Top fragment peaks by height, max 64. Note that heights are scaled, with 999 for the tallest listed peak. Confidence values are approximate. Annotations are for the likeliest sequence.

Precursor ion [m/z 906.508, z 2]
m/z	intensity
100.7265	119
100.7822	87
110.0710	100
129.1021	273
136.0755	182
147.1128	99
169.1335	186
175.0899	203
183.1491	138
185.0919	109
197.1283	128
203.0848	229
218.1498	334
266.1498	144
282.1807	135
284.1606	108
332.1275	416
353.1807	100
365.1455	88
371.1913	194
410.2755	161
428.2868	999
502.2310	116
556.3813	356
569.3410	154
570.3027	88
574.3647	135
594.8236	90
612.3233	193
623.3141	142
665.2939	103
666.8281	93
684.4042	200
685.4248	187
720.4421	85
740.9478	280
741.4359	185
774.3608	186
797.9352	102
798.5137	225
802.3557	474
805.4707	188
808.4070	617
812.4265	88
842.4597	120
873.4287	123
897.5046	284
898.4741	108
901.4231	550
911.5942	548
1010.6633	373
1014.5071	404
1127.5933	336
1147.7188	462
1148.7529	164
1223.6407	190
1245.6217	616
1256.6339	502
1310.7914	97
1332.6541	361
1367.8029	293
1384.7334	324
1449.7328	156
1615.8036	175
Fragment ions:
y1: 147.1128
y2: 218.1498
y4: 428.2868
y5: 556.3813
y6: 685.4248
y7: 798.5137
y8: 911.5942
y9: 1010.6633
y10: 1147.7188
y10++: 574.3647
y11: 1310.7914
y12: 1367.8029
y12++: 684.4042
y13++: 740.9478
y14++: 805.4707
b2: 203.0848
b3: 332.1275
b5: 502.2310
b6: 665.2939
b7: 802.3557
b8: 901.4231
b9: 1014.5071
b10: 1127.5933
b11: 1256.6339
b12: 1384.7334
b14++: 797.9352
y1-H2O: 129.1021
y4-H2O: 410.2755
a2: 175.0899
a7: 774.3608
a8: 873.4287
precursor-H2O++: 897.5046
int(PIA): 282.1807
Imm-H: 110.0710
Imm-Y: 136.0755
Best match: AMELGYHVLLEKPIAK (0.99)
Elemental formula: C84H138N20O22S; Calculated mass: 1811.0015 Da; Intensity explained: 67%; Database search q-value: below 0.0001; Protein match: Oxidoreductase domain protein (Amuc_2166, B2UPU5); Order not fixed by the main ion series: A1-M2, P13-I14

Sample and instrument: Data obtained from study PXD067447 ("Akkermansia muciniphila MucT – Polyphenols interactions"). Sample: Akkermansia muciniphila ATCC BAA-835. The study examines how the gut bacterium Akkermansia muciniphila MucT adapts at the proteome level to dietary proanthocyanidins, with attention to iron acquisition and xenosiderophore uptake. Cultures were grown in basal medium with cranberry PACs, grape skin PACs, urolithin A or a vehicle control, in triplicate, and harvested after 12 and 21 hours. Experimental condition: strain: MucT (ATCC BAA-835); material: cells; medium: basal medium; treatment: vehicle control; time: 12 h. Peptides were generated by digestion with trypsin. The instrument was Orbitrap Exploris 480, and the fragmentation method was HCD.